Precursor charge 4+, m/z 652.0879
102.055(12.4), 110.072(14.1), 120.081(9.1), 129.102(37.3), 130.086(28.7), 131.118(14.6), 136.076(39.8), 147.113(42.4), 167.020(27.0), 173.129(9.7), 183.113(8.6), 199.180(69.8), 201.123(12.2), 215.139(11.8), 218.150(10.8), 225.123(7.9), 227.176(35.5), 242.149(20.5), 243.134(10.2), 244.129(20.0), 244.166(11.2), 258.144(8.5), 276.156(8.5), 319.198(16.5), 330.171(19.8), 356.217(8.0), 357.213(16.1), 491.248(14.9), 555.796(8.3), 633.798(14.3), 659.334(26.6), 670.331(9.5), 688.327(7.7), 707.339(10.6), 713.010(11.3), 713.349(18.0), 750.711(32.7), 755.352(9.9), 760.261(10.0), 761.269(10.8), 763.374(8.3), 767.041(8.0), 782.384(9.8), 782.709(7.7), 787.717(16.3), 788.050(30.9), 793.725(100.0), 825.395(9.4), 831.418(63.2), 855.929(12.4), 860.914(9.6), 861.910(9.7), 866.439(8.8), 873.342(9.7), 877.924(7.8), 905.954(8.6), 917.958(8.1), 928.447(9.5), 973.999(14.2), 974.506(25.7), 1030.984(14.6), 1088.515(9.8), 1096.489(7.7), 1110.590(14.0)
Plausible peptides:
1) ILELEEENDRLRAEVHPAGDTAK 90%
Monoisotopic mass: 2604.3144 Da; Error: +3.1 ppm; Bonds covered: 10 of 22; Source protein: Golgin subfamily B member 1 (GOLGB1, Q14789); Protein positions: 1689-1711; Measured neutral mass: 2604.322 Da
Ions assigned: {"y1": 147.11, "y2": 218.15, "y3": 319.20, "y5": 491.25, "y7": 659.33, "y7++": 330.17, "y19+++": 713.01, "y20+++": 750.71, "y21+++": 793.73, "y22+++": 831.42, "b2": 227.18, "b3": 356.22, "b14++": 855.93, "b16++": 974.00, "y1-H2O": 129.10, "y1-NH3": 130.09, "y2-NH3": 201.12, "y16-H2O++": 866.44, "a2": 199.18, "internal LE-CO": 215.14, "internal LE-H2O": 225.12, "internal LE": 243.13, "E immonium": 102.06, "H immonium": 110.07, "y19+++ 13C": 713.35, "b16++ 13C": 974.51}

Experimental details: Organism of origin: Homo sapiens. Digestion was done with trypsin. For these spectra the fragmentation method was HCD.